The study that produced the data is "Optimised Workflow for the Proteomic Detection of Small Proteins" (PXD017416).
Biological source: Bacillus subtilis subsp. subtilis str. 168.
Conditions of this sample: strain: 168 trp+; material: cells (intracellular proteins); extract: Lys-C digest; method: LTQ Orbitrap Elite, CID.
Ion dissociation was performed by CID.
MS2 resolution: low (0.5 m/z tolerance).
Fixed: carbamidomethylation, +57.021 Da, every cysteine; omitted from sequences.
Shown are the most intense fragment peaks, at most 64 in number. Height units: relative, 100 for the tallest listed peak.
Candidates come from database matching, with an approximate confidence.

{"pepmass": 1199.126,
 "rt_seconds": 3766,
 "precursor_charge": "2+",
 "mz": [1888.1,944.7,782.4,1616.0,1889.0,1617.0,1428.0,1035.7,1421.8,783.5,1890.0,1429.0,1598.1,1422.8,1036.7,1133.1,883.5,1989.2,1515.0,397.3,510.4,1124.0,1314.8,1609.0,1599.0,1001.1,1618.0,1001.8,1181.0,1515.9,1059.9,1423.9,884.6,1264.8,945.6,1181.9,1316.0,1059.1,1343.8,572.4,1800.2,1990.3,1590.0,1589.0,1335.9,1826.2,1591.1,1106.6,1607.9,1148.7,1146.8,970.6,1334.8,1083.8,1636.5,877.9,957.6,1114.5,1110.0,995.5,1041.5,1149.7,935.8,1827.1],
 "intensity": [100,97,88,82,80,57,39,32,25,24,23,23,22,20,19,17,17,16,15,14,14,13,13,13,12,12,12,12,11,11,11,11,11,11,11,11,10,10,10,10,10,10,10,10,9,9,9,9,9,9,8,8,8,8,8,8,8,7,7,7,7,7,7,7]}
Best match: VLAIIPSN(deam)GERYLSTPLYQFD
ID confidence: 90%
Other contenders: n/a
PTMs: deamidation on N8
Chemical formula: C111H169N25O34
Matched intensity: 65%
Taxon: Bacillus subtilis
Residues the ladder does not order: V1-I4, P6-N8, G9-E10, R11-Y12, P16-L17, Q19-D21
Fragment matches: 572.4 -> y4, 782.4 -> y6, 883.5 -> y7, 970.6 -> y8, 1589.0 -> y13, 1888.1 -> y16, 944.7 -> y16++, 1001.1 -> y17++, 397.3 -> b4, 510.4 -> b5, 995.5 -> b10, 1314.8 -> b12, 1428.0 -> b13, 1515.0 -> b14, 1616.0 -> b15, 1826.2 -> b17, 1989.2 -> b18, 935.8 -> y16-H2O++, 783.5 -> y6 M+1, 884.6 -> y7 M+1, 1316.0 -> b12 M+1, 1429.0 -> b13 M+1, 1515.9 -> b14 M+1, 1590.0 -> y13 M+1, 1617.0 -> b15 M+1, 1827.1 -> b17 M+1, 1889.0 -> y16 M+1, 1990.3 -> b18 M+1